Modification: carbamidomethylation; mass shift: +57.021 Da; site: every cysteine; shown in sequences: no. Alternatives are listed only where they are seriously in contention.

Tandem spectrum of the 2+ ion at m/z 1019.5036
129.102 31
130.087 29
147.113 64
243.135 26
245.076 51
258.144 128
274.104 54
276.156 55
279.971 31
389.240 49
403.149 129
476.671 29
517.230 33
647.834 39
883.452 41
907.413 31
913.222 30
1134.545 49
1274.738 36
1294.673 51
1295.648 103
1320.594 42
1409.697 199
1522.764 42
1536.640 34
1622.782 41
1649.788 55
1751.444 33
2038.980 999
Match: SADELLN[+0.9840]FSRGEESLLEK
Assignment confidence: 90%
Modified residues: deamidation on N7
Molecular formula: C87H140N22O34
Precursor error: +1.2 ppm
Cleavages seen: 10 of 17
Protein: T-complex protein 1 subunit theta (LOC113498305, A0A7E5W0E1)
Residues the ladder does not order: S1-D3, F8-R10, G11-E12, E13-L15
Annotation: 129.102 y(1)-H2O | 130.087 y(1)-NH3 | 147.113 y(1) | 258.144 y(2)-H2O | 274.104 b(3) | 276.156 y(2) | 389.240 y(3) | 403.149 b(4) | 647.834 y(11)++ | 1134.545 b(10) | 1294.673 y(11) | 1320.594 b(12) | 1409.697 y(12) | 1522.764 y(13) | 1649.788 b(15)

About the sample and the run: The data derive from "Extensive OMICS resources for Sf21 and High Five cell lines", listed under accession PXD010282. Species in the dataset: Spodoptera frugiperda and Trichoplusia ni. Recorded for this sample: strain: High Five; material: cells; extract: tryptic peptides, high pH reversed-phase prefractionated; method: MaxQuant Andromeda peak list, HCD FTMS. Proteins were proteolysed with trypsin. Fragment m/z values are singly charged equivalents where a charge could be assigned, and as recorded otherwise.